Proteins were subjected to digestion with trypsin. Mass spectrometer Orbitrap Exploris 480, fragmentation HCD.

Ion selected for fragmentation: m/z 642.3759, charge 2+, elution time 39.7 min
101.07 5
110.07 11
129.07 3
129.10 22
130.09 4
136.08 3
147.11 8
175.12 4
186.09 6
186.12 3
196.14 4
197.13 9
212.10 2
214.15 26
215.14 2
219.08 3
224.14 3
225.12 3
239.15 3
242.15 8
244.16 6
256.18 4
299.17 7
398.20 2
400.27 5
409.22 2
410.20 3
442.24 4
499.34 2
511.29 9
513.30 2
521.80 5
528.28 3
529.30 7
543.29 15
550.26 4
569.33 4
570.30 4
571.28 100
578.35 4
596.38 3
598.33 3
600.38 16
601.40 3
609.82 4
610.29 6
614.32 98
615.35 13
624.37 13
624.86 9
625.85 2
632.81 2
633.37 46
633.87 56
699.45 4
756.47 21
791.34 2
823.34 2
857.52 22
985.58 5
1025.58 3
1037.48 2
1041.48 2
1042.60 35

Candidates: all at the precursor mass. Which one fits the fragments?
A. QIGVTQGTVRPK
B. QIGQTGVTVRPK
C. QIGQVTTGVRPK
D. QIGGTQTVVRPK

B = QIGQTGVTVRPK. Series b and y, matched ions: 12 for A, 16 for B, 12 for C and 12 for D.

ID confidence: firm, 99%
Peak identities: 101.07 -> a1, 129.10 -> y1-H2O, 130.09 -> y1-NH3, 147.11 -> y1, 186.09 -> internal-GQ, 214.15 -> a2, 224.14 -> b2-H2O, 225.12 -> b2-NH3, 242.15 -> b2, 244.16 -> y2, 256.18 -> internal-VR, 299.17 -> b3, 400.27 -> y3, 409.22 -> b4-H2O, 410.20 -> b4-NH3, 499.34 -> y4, 521.80 -> y10^2+, 528.28 -> b5, 569.33 -> b11^2+, 578.35 -> y11^2+, 600.38 -> y5, 633.37 -> prec-H2O^2+, 633.87 -> prec-NH3^2+, 699.45 -> y6, 756.47 -> y7, 857.52 -> y8, 985.58 -> y9, 1025.58 -> y10-NH3, 1042.60 -> y10